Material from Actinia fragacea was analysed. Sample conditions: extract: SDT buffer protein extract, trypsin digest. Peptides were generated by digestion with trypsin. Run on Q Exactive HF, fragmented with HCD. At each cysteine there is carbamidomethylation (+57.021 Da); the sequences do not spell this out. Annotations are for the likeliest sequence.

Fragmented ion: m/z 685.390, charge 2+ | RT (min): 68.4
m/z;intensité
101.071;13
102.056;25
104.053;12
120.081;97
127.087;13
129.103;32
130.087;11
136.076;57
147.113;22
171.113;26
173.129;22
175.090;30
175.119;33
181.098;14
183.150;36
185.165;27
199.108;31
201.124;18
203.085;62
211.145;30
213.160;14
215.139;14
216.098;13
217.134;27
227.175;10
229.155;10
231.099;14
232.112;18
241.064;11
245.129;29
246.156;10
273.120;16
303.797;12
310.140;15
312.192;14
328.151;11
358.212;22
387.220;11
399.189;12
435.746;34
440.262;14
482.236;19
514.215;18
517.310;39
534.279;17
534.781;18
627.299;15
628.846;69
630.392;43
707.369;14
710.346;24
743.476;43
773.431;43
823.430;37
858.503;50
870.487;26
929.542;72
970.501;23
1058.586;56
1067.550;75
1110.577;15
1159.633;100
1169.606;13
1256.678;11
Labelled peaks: y1 175.119 | y2 246.156 | y5 517.310 | y6 630.392 | y7 743.476 | y8 858.503 | y9 929.542 | y10 1058.586 | y11 1159.633 | y12 1256.678 | y12^2 628.846 | b2 211.145 | b3 312.192 | b6 627.299 | a2 183.150 | internal PTE-H2O 310.140 | internal PTE 328.151 | internal PTEA 399.189 | internal PTEAD 514.215 | E immonium 102.056
Likeliest peptide: LPTEADILSLAAR
ID confidence: 0.99
Modified residues: none
Molecular formula: C60H104N16O20
Calculated mass: 1368.7613 Da
Cleavages seen: 10 of 12
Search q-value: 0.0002
Order not fixed by the main ion series: S9-A11